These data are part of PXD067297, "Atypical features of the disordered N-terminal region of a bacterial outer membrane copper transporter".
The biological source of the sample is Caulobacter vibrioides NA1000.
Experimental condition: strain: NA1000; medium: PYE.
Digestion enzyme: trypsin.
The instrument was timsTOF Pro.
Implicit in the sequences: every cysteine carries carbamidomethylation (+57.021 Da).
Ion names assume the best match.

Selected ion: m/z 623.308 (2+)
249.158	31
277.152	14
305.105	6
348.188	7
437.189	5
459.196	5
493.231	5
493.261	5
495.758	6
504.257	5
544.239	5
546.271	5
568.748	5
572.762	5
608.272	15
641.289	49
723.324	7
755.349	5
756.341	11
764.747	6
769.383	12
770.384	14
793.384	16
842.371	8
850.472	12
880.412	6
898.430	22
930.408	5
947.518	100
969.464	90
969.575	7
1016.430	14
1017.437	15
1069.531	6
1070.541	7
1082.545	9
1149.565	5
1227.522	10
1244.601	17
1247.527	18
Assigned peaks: 249.158 (a2); 277.152 (b2); 348.188 (b3); 544.239 (y5); 641.289 (y6); 769.383 (y7); 880.412 (y8-H2O); 898.430 (y8); 969.464 (y9); 1069.531 (b9); 1070.541 (b9 iso1); 1082.545 (y10)
Sequences that fit:
1. YLAEKPGFYSA (0.99)
Chemical formula: C60H84N12O17 | Bond coverage: 7 of 10 | Source protein: Adenosylhomocysteinase (ahcY, Q9ABH0) | Residues: 168-178 | Organism: Caulobacter vibrioides | Observed mass: 1244.601 Da | Cleavage: one end was not made by the enzyme | Order not shown by the fragments: G7-Y9, S10-A11